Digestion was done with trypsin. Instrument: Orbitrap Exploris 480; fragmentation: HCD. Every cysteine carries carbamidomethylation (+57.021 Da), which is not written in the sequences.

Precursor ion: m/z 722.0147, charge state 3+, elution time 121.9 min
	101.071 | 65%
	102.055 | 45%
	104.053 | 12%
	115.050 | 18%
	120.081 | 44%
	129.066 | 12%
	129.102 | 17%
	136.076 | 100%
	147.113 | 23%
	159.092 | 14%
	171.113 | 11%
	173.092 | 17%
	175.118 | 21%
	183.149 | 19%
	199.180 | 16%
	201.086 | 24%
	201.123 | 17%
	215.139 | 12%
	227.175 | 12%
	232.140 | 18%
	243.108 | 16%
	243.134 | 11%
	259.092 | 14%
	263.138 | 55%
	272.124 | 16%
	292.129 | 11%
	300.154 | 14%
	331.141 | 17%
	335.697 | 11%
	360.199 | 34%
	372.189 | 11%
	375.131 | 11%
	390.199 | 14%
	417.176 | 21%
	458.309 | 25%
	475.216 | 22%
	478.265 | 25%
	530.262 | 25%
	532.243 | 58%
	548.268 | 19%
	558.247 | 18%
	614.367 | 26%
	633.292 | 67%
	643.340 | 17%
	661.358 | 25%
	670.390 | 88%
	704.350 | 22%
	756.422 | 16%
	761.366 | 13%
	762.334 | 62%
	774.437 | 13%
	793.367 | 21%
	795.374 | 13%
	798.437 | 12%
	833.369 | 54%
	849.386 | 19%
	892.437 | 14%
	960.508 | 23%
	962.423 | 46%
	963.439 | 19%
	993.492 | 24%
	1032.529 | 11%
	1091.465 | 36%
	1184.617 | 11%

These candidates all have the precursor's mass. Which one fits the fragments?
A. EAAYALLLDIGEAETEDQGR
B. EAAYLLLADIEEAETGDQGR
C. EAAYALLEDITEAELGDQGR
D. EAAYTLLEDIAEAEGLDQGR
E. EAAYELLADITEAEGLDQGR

Result: B, EAAYLLLADIEEAETGDQGR. Match counts for b and y ions: 7 for A, 15 for B, 6 for C, 5 for D and 5 for E.

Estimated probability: 99%
Peak annotations:
y1	175.12
y2	232.14
y3	360.20
y5	532.24
y6	633.29
y7	762.33
y8	833.37
y9	962.42
y10	1091.47
b2	201.09
b3	272.12
b5	548.27
b6	661.36
b7	774.44
b9	960.51
b4-H2O	417.18
b5-H2O	530.26
b6-H2O	643.34
b7-H2O	756.42
b11-H2O	1184.62
a1	102.06
a2	173.09
internal LL-CO	199.18
internal IE-CO	215.14
internal LL	227.18
internal IE	243.13
internal EE	259.09
internal LAD	300.15
imm. Q	101.07
imm. Y	136.08